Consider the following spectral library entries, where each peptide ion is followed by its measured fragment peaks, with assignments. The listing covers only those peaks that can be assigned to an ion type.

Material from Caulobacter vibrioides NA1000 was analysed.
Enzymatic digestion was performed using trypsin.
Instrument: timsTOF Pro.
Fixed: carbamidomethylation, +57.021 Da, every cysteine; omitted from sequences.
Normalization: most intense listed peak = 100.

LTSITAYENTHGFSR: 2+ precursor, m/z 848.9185
284.1586; 4 b3-H2O
302.1707; 2 b3
387.2605; 2 a4
397.2454; 2 b4-H2O
415.2517; 1 b4
466.2402; 6 y4
498.2930; 2 b5-H2O
516.3021; 2 b5
569.3283; 3 b6-H2O
587.3384; 2 b6
603.2987; 4 y5
698.3350; 2 y12^2
704.3488; 2 y6
732.3917; 1 b7-H2O
818.3908; 4 y7
947.4288; 6 y8
1110.4958; 9 y9
1181.5348; 7 y10
1282.5796; 11 y11
1395.6626; 2 y12
1464.6814; 2 y13-H2O
1482.6978; 8 y13
1583.7471; 4 y14
1696.8291; 100 parent
Certainty: confident

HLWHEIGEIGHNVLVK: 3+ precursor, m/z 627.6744
251.1499; 4 b2
359.2602; 14 y3
408.7114; 8 b6^2
437.2293; 7 b3
453.1896; 5 int(WHE)
589.8477; 4 y11^2
622.0003; 3 parent-NH3^3
703.3264; 16 b5
709.4367; 9 y6
766.4651; 10 y7
807.4375; 4 y14-NH3^2
818.4177; 7 b14^2
872.4719; 4 y15^2
873.4260; 6 b7
879.5444; 5 y8
1002.4812; 15 b8
1065.6046; 6 y10
1522.7504; 19 b13
1635.8268; 10 b14
1734.9081; 8 b15
1881.0146; 100 parent
Certainty: confident